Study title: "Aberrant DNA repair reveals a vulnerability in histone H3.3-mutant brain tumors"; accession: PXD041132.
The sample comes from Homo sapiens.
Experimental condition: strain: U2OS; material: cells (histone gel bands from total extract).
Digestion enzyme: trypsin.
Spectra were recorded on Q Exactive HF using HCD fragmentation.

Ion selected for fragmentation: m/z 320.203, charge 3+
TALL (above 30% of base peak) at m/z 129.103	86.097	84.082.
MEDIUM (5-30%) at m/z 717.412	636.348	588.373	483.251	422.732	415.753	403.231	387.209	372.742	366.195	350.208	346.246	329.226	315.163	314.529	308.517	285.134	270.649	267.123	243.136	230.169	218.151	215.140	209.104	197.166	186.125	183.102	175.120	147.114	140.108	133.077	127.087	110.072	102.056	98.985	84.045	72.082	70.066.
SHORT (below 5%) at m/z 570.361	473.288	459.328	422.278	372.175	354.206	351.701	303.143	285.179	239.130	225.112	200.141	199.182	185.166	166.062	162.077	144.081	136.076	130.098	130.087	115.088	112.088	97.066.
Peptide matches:
1. KLEELKAK 99%
PTMs: none | Calculated mass: 957.5859 Da | Matched intensity: 55% | Neutral mass: 957.587 Da | Residues the ladder does not order: none
Peaks accounted for: imm. E-H2O = 84.05 | imm. K-NH3 = 84.08 | imm. L/I = 86.10 | imm. E = 102.06 | y1-H2O = 129.10 | y1-NH3 = 130.09 | y1 = 147.11 | y2-H2O = 200.14 | y2 = 218.15 | y4(2+) = 230.17 | p-NH3(3+) = 314.53 | y3 = 346.25 | y6-H2O(2+) = 350.21 | b3-NH3 = 354.21 | int LEE = 372.18 | y7(2+) = 415.75 | y4 = 459.33 | b4-NH3 = 483.25 | y5-H2O = 570.36 | y5 = 588.37 | y6 = 717.41